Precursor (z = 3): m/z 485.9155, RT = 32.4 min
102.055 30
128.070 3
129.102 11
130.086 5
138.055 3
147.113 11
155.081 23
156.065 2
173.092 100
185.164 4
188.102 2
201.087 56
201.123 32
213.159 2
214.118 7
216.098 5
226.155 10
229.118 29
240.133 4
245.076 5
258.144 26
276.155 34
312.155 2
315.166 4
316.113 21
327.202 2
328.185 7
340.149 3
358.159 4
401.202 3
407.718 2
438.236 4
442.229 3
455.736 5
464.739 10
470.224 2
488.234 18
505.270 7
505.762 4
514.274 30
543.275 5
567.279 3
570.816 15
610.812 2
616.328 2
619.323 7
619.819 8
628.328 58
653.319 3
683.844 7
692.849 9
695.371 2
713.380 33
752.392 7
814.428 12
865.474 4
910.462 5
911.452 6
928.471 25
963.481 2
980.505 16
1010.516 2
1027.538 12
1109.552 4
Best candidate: AEDIVNTPKPDEK (confident)
Formula: C62H102N16O24
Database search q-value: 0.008
From protein: Alpha-actinin-3 (Actn3, O88990)
Position in protein: 237-249
Termini: one end was not made by the enzyme
What each peak is: 102.055 -> imm E; 129.102 -> y1-H2O+; 130.086 -> y1-NH3+; 147.113 -> y1+; 173.092 -> a2+; 185.164 -> int(IV-CO); 188.102 -> int(NT-CO); 201.087 -> b2+; 201.123 -> int(DI-CO); 213.159 -> int(IV); 214.118 -> int(VN); 216.098 -> int(NT); 226.155 -> int(PK); 229.118 -> int(DI); 245.076 -> int(ED); 258.144 -> y2-H2O+; 276.155 -> y2+; 315.166 -> int(VNT); 316.113 -> b3+; 327.202 -> int(IVN); 328.185 -> int(DIV); 340.149 -> int(EDI-H2O); 358.159 -> int(EDI); 407.718 -> y7++; 438.236 -> int(PKPD); 442.229 -> int(DIVN); 455.736 -> y8-H2O++; 464.739 -> y8++; 470.224 -> y4-H2O+; 488.234 -> y4+; 505.270 -> y9-H2O++; 505.762 -> y9-NH3++; 514.274 -> y9++; 567.279 -> int(PKPDE); 570.816 -> y10++; 616.328 -> y5+; 619.323 -> y11-H2O++; 619.819 -> y11-NH3++; 628.328 -> y11++; 683.844 -> y12-H2O++; 692.849 -> y12++; 695.371 -> y6-H2O+; 713.380 -> y6+; 814.428 -> y7+; 910.462 -> y8-H2O+; 911.452 -> y8-NH3+; 928.471 -> y8+; 1010.516 -> y9-NH3+; 1027.538 -> y9+

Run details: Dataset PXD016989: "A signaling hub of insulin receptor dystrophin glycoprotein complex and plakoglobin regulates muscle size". This sample is of Mus musculus origin. The study asks how plakoglobin, the dystrophin glycoprotein complex and the insulin receptor form a signaling assembly that controls mouse skeletal muscle size. Plakoglobin-containing protein complexes from mouse muscle were purified by chromatography (gel filtration, anion exchange or 6His-plakoglobin pull-down), separated by SDS-PAGE and identified by mass spectrometry. Recorded for this sample: extract: anion exchange (Resource Q) protein complex fraction, SDS-PAGE lane in-gel digest. Digestion enzyme: trypsin. The fragmentation method was HCD, and the measurements were made on Q Exactive.